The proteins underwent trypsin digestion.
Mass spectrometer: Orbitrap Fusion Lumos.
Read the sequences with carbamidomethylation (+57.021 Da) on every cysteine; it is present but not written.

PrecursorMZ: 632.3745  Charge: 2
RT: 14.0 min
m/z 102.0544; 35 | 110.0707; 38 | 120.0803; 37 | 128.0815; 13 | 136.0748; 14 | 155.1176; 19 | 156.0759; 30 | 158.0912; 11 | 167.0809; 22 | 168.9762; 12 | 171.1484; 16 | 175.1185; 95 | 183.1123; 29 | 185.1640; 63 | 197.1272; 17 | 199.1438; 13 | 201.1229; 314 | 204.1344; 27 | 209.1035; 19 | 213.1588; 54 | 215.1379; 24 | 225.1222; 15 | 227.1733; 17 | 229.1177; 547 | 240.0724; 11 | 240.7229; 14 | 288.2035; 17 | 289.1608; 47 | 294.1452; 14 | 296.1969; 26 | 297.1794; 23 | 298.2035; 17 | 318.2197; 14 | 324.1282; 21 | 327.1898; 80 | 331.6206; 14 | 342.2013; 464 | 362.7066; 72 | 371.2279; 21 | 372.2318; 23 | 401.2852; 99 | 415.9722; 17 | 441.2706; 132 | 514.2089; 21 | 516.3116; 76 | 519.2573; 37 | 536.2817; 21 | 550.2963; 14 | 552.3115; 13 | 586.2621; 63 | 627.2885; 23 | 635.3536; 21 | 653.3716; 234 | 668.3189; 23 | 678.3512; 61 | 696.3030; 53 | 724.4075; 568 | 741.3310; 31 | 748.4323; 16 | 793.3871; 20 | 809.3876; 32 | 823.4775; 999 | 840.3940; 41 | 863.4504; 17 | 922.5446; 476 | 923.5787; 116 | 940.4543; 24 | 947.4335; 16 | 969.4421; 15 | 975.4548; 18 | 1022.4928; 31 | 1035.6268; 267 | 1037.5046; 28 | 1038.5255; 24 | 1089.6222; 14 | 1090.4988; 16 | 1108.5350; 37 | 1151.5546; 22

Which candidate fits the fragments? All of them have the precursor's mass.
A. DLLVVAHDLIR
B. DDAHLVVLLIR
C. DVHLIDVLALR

Pick A, DLLVVAHDLIR.

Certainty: near certain, 99%
Ions assigned: 823.48 = y7, 724.41 = y6, 229.12 = b2, 922.54 = y8, 342.20 = b3, 201.12 = a2, 1035.63 = y9, 653.37 = y5, 441.27 = b4, 401.29 = y3, 175.12 = y1, 327.19 = y5^2, 516.31 = y4, 362.71 = y6^2, 185.16 = int(LV-CO), 213.16 = int(LV), 110.07 = imm(H), 635.35 = y5-H2O, 324.13 = int(AHD), 209.10 = int(AH), 227.17 = int(LL), 863.45 = b8, 288.20 = y2, 171.15 = int(VV-CO), 748.43 = b7, 1089.62 = b10, 199.14 = int(VV), 158.09 = y1-NH3